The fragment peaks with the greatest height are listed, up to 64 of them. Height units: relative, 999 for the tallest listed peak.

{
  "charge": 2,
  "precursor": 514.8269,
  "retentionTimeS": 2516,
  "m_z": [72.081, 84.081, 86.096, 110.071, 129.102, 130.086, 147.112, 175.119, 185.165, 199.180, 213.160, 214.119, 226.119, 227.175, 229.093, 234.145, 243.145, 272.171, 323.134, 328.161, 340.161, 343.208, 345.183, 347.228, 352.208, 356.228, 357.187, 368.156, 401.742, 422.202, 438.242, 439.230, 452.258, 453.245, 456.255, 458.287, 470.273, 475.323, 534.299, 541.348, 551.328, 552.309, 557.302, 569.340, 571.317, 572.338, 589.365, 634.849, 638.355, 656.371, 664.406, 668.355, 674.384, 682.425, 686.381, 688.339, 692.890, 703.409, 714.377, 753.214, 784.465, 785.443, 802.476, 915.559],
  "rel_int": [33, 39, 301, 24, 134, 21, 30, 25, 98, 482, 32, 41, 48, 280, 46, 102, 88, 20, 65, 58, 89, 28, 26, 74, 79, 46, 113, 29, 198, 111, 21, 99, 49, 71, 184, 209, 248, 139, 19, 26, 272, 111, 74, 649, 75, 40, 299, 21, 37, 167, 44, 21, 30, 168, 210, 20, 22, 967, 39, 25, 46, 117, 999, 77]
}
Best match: ILVNNKISK (confident)
Modifications: none | Elemental formula: C46H85N13O13 | Mass error: +0.3 ppm | Matched intensity: 72% | Protein match: Decorin (Dcn, P28654) | Neutral mass: 1027.639 Da | Termini: one end was not made by the enzyme | Order taken from the database: none
Ion assignments:
72.081  imm. V
84.081  imm. K-NH3
86.096  imm. L/I
129.102  y_1-H2O
130.086  y_1-NH3
147.112  y_1
185.165  int(LV-CO)
199.180  a_2
213.160  int(LV)
214.119  int(VN)
227.175  b_2
229.093  int(NN)
234.145  y_2
243.145  int(NK)
328.161  int(VNN)
347.228  y_3
352.208  y_6++
356.228  int(NKI)
357.187  int(NNK)
401.742  y_7++
456.255  int(VNNK)
458.287  y_8++
470.273  int(NNKI)
475.323  y_4
572.338  y_5-NH3
589.365  y_5
682.425  b_6
686.381  y_6-NH3
703.409  y_6
784.465  y_7-H2O
785.443  y_7-NH3
802.476  y_7
915.559  y_8

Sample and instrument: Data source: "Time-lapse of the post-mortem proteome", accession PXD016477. The sample was taken from Mus musculus. Experimental condition: strain: CBB6F1; material: mandible (dentary); genotype: wild type; treatment: post-mortem at 21 °C; time: 24 h post-mortem. The digestion used trypsin. MS used: Q Exactive.